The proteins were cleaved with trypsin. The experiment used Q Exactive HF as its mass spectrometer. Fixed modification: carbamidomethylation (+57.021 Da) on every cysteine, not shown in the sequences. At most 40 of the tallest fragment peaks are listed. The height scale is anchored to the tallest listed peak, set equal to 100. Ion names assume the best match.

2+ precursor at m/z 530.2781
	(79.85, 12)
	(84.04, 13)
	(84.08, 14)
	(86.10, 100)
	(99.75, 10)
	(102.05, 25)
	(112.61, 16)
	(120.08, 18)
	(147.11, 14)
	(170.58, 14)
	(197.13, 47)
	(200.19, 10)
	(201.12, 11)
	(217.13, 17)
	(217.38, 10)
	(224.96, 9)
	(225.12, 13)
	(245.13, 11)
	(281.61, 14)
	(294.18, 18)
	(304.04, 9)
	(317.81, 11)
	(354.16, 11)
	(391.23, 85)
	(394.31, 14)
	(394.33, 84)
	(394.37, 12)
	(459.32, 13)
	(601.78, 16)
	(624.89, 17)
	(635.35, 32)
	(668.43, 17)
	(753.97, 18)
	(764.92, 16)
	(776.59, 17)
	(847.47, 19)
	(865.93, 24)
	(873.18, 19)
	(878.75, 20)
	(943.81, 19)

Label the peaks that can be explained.
84.04 a1; 84.08 Imm-K-17; 86.10 Imm-L/I; 102.05 Imm-E; 120.08 Imm-F; 147.11 y1; 197.13 a2; 217.13 int(PF-28); 225.12 b2; 245.13 int(PF); 294.18 y2; 354.16 b3; 391.23 y3; 635.35 y5

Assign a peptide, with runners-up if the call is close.
  (pyro)-QIEAPFPFK (0.99)

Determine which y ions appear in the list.
y1, y2, y3 and y5.

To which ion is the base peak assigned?
The ion observed at m/z 86.10 is Imm-L/I. It represents the immonium ion of leucine or isoleucine.